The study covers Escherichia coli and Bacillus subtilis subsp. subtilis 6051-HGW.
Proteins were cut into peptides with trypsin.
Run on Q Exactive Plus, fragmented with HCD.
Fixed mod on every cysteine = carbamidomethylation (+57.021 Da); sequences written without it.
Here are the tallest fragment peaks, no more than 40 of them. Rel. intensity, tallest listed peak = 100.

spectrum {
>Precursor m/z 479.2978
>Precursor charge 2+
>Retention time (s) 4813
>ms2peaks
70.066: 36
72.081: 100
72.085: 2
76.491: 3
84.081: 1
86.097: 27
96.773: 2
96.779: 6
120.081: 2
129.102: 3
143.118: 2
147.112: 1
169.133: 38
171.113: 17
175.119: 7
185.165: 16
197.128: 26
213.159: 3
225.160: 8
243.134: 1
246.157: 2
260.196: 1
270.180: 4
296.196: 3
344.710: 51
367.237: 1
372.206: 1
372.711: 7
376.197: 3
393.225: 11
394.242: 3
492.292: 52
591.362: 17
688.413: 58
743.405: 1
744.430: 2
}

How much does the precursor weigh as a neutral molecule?
Take the m/z, subtract 1.00728, multiply what remains by 2, and you get 956.581 Da.

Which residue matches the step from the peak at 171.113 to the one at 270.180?
It works out to 99.067, which fits valine (V) (residue mass 99.068).

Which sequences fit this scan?
LGVPVVFAR
Estimated confidence: firm

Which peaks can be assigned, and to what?
y1 = 175.119, y2 = 246.157, y3 = 393.225, y4 = 492.292, y5 = 591.362, y6 = 688.413, y6++ = 344.710, y7++ = 394.242, b2 = 171.113, b3 = 270.180, b4 = 367.237, y3-NH3 = 376.197, a2 = 143.118, internal VP-CO = 169.133, internal VP = 197.128, internal VPV = 296.196, imm. P = 70.066, imm. V = 72.081, imm. L/I = 86.097, imm. F = 120.081

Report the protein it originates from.
Xanthine phosphoribosyltransferase (xpt, P42085, Bacillus subtilis), residues 72 to 80.

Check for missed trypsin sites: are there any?
Count: 0.